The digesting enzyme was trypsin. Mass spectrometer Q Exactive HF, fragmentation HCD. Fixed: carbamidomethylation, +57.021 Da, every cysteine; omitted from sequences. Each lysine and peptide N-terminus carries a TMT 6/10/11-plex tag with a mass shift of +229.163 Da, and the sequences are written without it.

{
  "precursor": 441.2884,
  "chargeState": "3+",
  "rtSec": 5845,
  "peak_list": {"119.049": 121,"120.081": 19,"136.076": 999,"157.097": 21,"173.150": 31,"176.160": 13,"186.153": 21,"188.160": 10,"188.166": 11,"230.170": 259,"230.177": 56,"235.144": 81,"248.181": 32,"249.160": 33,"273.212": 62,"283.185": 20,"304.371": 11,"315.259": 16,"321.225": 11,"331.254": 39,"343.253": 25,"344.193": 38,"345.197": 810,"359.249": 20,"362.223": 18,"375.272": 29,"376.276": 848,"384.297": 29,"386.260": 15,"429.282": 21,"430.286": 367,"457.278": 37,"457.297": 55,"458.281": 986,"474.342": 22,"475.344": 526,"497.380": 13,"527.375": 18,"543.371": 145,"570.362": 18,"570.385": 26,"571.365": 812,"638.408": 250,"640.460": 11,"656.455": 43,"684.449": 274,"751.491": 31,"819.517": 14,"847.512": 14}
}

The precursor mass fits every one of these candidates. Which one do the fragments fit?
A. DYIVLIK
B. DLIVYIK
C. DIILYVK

Choice C, DIILYVK.

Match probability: 99%
Matched peaks: y1 (376.276) | y2 (475.344) | y3 (638.408) | y4 (751.491) | b1 (345.197) | b2 (458.281) | b3 (571.365) | b4 (684.449) | b5 (847.512) | y1-NH3 (359.249) | a2 (430.286) | a3 (543.371) | a4 (656.455) | a5 (819.517) | Y immonium (136.076) | intact tag (230.170)